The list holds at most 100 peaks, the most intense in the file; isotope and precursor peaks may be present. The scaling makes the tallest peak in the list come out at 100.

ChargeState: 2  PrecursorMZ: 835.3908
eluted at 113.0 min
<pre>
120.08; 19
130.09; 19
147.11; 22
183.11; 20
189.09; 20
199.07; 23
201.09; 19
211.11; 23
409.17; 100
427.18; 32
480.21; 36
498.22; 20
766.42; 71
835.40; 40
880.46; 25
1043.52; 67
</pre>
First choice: (pyro)-QVDTAEYNPFEFVK
Estimated confidence: near certain, 99%
PTMs: cyclisation to pyroglutamate on the N-terminus
Chemical formula: C78H108N16O25
Monoisotopic mass: 1668.7672 Da
Precursor mass error: -0.1 ppm
Explained intensity: 85%
Cleavages seen: 7 of 13
Explained peaks:
- immonium F, 120.08
- y1-NH3, 130.09
- y1, 147.11
- a2, 183.11
- internal AE, 201.09
- b2, 211.11
- b4-H2O, 409.17
- b4, 427.18
- b5-H2O, 480.21
- b5, 498.22
- y6, 766.42
- y7, 880.46
- y8, 1043.52

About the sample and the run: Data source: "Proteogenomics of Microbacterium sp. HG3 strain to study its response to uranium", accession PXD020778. The sample was taken from Microbacterium sp. Conditions of this sample: strain: HG3. The proteins were cleaved with trypsin. The instrument was Q Exactive HF.